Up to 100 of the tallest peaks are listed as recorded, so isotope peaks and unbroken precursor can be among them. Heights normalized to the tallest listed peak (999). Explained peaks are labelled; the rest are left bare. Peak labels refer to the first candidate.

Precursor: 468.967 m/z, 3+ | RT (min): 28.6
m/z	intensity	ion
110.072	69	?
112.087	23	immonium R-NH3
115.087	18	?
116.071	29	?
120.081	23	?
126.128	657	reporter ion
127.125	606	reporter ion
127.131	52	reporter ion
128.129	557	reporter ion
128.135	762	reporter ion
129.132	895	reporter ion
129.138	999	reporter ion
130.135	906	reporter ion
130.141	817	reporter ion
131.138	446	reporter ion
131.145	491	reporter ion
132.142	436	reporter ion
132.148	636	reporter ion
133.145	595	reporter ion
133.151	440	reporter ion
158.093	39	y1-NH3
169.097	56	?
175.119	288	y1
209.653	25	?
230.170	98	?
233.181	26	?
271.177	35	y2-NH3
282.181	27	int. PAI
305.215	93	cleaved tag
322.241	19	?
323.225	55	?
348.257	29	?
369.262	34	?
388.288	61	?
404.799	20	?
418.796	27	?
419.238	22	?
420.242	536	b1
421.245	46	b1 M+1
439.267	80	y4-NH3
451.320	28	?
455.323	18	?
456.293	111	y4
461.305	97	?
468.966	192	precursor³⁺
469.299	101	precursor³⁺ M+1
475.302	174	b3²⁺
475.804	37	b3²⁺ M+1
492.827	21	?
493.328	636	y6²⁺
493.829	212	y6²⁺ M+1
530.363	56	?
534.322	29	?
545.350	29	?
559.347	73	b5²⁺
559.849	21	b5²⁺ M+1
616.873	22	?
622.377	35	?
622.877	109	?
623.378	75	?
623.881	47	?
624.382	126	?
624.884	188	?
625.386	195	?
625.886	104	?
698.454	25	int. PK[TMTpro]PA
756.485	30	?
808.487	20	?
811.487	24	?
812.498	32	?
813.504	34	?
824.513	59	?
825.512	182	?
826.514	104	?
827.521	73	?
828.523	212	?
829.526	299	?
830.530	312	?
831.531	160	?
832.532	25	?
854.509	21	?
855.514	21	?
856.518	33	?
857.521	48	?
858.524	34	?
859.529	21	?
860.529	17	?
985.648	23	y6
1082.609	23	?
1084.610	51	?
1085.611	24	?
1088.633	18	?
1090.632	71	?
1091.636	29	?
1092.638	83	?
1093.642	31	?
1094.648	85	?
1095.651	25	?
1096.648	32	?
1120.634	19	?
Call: [TMTpro]-DPK[TMTpro]PAIR (low, 40%) / [TMTpro]-DPK[TMTpro]PALR (low, 40%) / another sequence or form (very low, 20%)

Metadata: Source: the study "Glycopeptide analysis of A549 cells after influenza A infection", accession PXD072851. Experimental condition: organism: Homo sapiens; influenza A virus; strain: A549; material: cells; fraction: F14. Cleaved with trypsin. Fragmentation was carried out by HCD.